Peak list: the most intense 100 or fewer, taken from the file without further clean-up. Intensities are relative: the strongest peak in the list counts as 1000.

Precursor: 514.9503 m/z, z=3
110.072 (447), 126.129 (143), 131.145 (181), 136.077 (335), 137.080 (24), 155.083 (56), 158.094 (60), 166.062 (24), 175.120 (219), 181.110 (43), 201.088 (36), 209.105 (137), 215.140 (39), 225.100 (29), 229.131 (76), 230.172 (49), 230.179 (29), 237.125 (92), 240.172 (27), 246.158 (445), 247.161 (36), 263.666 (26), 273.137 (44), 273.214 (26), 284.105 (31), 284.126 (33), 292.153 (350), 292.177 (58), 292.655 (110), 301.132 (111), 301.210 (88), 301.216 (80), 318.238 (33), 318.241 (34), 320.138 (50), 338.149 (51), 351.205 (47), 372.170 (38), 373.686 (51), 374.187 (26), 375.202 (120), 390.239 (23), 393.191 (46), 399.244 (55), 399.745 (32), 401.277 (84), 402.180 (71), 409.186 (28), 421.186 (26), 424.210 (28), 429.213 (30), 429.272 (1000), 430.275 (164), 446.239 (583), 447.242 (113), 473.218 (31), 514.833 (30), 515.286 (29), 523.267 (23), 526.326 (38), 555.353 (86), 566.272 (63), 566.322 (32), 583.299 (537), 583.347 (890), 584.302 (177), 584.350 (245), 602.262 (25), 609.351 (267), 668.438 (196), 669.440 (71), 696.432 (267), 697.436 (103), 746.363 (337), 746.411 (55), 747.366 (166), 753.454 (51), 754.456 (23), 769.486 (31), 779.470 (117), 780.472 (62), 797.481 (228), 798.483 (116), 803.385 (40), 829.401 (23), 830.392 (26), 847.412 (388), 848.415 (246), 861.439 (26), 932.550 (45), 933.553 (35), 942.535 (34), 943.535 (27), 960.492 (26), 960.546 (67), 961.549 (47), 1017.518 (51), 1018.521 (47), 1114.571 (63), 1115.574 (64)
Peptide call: [TMT6plex]-AQPGITYHAEAR, 99%
PTMs: a TMT 6/10/11-plex tag on the N-terminus
Calculated mass: 1541.8153 Da
Error: +8.9 ppm
Matched intensity: 89%
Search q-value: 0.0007
Taxon: Desulfitobacterium hafniense
Annotation:
imm H	110.072
tag reporter	126.129
tag reporter	131.145
imm Y	136.077
imm Y isotope	137.080
internal PG	155.083
y1-NH3	158.094
y1	175.120
internal HA-CO	181.110
internal AE	201.088
internal HA	209.105
internal IT	215.140
y2-NH3	229.131
tag ion	230.172
y2	246.158
y2 isotope	247.161
internal YH-CO	273.137
a1	273.214
y5++	292.153
y5++ isotope	292.655
internal YH	301.132
b1	301.210
internal HAE-H2O	320.138
internal HAE	338.149
internal YHA	372.170
y6++	373.686
y6++ isotope	374.187
y3	375.202
a2	401.277
internal TYH	402.180
internal HAEA	409.186
y7++	424.210
y4-NH3	429.213
b2	429.272
b2 isotope	430.275
y4	446.239
y4 isotope	447.242
internal TYHA	473.218
b3	526.326
a4	555.353
y5-NH3	566.272
b4-NH3	566.322
y5	583.299
b4	583.347
y5 isotope	584.302
b4 isotope	584.350
a5	668.438
a5 isotope	669.440
b5	696.432
b5 isotope	697.436
y6	746.363
y6 isotope	747.366
a6	769.486
b6-H2O	779.470
b6-H2O isotope	780.472
b6	797.481
b6 isotope	798.483
y7-H2O	829.401
y7-NH3	830.392
y7	847.412
y7 isotope	848.415
a7	932.550
a7 isotope	933.553
b7-H2O	942.535
b7-H2O isotope	943.535
y8	960.492
b7	960.546
b7 isotope	961.549
y9	1017.518
y9 isotope	1018.521
y10	1114.571
y10 isotope	1115.574

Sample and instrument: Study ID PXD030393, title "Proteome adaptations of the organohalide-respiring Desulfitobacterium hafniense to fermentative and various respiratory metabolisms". Derived from Desulfitobacterium hafniense DCB-2. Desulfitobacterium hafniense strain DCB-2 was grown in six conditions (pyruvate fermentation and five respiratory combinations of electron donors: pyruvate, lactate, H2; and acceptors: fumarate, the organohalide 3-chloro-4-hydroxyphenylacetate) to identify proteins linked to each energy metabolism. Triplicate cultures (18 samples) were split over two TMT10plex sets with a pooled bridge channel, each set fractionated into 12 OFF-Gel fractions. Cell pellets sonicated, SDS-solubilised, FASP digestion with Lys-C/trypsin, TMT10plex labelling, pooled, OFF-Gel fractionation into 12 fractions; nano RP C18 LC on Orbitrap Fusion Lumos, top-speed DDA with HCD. Recorded for this sample: strain: DCB-2; material: cells; extract: OFF-Gel peptide fraction; fraction: 10. Cleavage enzyme: trypsin. Note that the data were acquired on Orbitrap Fusion Lumos with HCD fragmentation.